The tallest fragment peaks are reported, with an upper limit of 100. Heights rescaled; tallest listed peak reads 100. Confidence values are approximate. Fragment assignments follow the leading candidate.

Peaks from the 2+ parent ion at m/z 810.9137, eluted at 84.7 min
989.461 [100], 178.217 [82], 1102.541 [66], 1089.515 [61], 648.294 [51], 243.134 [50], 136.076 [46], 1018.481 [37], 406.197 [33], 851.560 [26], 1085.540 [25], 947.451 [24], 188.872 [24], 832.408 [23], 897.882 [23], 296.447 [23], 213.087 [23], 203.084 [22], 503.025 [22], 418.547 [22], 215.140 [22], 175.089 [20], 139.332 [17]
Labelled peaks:
| m/z | ion |
|---|---|
| 989.461 | y9 |
| 1102.541 | y10 |
| 243.134 | b2 |
| 406.197 | b3 |
| 1085.540 | y10-NH3 |
| 215.140 | a2 |
| 136.076 | immonium Y |
Peptide matches:
- ELYLIGNLNSENNK (prob. 0.90)
Modifications: none
Elemental formula: C70H113N19O25
Precursor error: -1.6 ppm
Intensity explained: 41%
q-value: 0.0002
Species: Homo sapiens
Order not fixed by the main ion series: E1-L2, G6-K14

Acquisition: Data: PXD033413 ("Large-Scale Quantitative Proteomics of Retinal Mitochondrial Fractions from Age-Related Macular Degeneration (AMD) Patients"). The sample derives from Homo sapiens. Sample details: material: retinal pigment epithelium, organelle-enriched fraction; clinical group: early AMD (Minnesota Grading System stage 2). Protease used: trypsin. MS instrument: Orbitrap Fusion Lumos.